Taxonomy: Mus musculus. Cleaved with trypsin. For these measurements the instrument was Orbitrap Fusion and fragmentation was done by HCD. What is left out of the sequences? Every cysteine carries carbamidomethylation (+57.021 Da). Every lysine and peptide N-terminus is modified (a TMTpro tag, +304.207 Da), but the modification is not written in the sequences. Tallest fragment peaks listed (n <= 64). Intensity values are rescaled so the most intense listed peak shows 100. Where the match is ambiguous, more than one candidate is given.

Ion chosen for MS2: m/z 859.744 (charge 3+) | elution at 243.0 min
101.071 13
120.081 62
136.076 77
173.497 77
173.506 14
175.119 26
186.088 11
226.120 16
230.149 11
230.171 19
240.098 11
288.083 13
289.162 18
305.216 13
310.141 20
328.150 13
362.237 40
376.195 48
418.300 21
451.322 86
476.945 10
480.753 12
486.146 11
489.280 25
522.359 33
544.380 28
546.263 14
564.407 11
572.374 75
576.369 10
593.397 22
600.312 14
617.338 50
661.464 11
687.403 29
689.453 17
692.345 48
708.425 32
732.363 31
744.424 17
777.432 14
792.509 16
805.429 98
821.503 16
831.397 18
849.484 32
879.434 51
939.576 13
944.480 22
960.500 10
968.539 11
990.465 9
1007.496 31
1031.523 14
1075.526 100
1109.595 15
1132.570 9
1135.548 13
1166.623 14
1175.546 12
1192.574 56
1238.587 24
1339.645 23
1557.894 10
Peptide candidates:
- GPLN(deam)GDTDYFGQQFDQLSNR (very high)
PTMs: deamidation on N4
Formula: C106[13C]7H166N28[15N]2O39
Bonds covered: 17 of 19
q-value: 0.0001
Protein match: Disabled homolog 2 (Dab2, P98078)
Residues: 334-353
Measured neutral mass: 2576.210 Da
Marked peaks: 101.071 = immonium Q, 120.081 = immonium F, 136.076 = immonium Y, 175.119 = y1, 186.088 = int GQ, 288.083 = int N(deam)GD, 289.162 = y2, 305.216 = whole tag, 362.237 = b1, 376.195 = y3, 489.280 = y4, 544.380 = a3, 572.374 = b3, 600.312 = y5-17, 617.338 = y5, 687.403 = b4, 732.363 = y6, 744.424 = b5, 879.434 = y7, 960.500 = b7, 990.465 = y8-17, 1007.496 = y8, 1075.526 = b8, 1135.548 = y9, 1175.546 = y10-17, 1192.574 = y10, 1238.587 = b9, 1339.645 = y11